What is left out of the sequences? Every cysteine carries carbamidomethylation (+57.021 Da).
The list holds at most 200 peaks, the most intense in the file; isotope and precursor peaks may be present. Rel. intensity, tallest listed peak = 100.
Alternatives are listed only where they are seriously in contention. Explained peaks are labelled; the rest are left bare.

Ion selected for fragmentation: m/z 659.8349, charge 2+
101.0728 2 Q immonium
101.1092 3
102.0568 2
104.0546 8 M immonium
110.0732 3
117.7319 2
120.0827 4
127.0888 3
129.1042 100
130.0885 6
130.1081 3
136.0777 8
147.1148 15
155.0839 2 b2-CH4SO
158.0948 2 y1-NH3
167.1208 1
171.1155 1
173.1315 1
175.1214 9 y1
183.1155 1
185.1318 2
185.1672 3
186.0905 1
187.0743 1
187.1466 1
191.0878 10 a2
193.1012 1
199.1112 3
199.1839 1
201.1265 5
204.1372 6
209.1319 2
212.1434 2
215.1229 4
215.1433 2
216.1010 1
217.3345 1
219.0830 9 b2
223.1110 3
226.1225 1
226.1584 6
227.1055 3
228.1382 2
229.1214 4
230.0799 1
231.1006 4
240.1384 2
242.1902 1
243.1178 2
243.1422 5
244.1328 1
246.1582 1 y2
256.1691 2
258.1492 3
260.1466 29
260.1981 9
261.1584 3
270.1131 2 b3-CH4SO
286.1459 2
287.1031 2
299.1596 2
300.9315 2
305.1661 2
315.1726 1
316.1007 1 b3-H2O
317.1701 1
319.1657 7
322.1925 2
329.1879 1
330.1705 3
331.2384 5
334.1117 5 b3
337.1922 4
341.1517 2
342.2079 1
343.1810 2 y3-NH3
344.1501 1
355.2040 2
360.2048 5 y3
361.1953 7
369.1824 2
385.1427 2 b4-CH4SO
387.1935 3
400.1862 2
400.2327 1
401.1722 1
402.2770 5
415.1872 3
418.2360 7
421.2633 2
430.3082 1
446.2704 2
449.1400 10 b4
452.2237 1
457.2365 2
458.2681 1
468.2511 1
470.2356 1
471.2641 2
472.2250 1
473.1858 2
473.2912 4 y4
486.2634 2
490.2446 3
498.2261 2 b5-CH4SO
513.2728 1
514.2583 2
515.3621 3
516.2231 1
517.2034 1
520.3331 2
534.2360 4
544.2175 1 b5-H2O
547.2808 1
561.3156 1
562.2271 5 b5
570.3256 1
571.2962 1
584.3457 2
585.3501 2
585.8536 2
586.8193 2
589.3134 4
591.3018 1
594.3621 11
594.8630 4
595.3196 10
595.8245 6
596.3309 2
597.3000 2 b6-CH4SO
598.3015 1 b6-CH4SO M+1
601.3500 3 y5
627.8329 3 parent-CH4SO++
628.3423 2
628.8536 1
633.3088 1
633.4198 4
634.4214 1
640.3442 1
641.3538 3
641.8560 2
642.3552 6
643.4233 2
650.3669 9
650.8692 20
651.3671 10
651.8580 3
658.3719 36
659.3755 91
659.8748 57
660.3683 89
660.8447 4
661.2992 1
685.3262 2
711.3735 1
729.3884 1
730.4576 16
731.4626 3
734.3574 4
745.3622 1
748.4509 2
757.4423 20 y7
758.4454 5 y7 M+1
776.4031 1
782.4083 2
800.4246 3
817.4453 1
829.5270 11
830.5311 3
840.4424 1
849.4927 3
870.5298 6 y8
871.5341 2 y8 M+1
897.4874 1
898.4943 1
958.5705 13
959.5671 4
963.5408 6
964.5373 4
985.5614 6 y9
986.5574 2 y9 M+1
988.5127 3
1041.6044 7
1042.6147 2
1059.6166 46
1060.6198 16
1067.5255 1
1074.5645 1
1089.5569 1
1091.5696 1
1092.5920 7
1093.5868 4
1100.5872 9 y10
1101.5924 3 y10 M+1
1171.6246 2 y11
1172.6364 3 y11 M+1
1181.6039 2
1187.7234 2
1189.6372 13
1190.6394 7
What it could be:
1) M(+15.99)ADDLVGQINAR - 0.99
Formula: C53H91N17O20S
Calculated mass: 1317.6347 Da
Bond coverage: 10 of 11
Looks chimeric with: KPENTDIVVFR (2+), giving b2 226.1584, y2 322.1925, b3 355.2040, y3 421.2633, y4 520.3331, y5 633.4198, b6 685.3262, y6 748.4509, y7 849.4927, b8 897.4874, y8 963.5408, y9 1092.5920, y10 1189.6372

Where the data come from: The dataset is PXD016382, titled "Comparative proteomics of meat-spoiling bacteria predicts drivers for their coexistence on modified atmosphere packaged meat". The sample was digested using trypsin. Note that the data were acquired on Q Exactive HF-X with HCD fragmentation.